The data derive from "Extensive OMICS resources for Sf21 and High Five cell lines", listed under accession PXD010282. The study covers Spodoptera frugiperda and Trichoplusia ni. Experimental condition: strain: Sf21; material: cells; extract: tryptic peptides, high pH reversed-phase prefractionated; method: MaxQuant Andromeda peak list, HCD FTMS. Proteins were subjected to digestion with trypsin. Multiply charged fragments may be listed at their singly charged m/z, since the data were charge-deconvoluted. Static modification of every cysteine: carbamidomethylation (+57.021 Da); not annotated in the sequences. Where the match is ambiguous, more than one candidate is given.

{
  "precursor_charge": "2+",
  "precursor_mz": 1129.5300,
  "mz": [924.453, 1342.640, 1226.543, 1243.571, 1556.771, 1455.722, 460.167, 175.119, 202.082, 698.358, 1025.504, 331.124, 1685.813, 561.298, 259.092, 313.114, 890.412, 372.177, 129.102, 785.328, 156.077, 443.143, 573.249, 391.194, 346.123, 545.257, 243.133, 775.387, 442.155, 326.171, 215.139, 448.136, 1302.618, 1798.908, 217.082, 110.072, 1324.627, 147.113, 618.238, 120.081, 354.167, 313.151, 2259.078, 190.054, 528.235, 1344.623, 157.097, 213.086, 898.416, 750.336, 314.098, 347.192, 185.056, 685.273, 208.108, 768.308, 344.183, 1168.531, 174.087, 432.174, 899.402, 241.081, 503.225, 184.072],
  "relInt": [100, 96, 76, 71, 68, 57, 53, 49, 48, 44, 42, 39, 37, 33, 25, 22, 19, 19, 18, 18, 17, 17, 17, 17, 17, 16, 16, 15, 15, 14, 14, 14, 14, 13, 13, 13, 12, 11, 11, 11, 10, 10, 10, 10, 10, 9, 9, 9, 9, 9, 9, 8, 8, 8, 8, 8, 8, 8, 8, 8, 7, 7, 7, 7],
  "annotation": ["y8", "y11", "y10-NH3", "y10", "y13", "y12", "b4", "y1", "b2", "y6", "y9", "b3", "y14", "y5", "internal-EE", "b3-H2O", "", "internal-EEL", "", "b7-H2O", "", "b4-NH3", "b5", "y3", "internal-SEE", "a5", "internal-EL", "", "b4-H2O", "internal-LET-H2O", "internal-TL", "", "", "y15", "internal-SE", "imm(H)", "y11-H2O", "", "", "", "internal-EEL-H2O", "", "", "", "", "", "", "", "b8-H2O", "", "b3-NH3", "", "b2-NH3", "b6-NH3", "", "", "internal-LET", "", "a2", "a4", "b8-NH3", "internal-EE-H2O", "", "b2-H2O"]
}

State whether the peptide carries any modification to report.
Yes, the peptide bears dioxidation on W10.

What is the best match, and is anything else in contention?
NSEELETLVW[Dioxidation]TPEHGLTDR
P(correct): 90%

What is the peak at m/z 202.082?
That peak, m/z 202.082, is b2: the first 2 residues (NS), charge 1+.

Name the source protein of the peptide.
LOW QUALITY PROTEIN: metastasis-associated protein MTA3 (LOC118275262, A0A9R0DQG8, Spodoptera frugiperda), residues 210 to 228 (not unique: other genes encoding it, 1).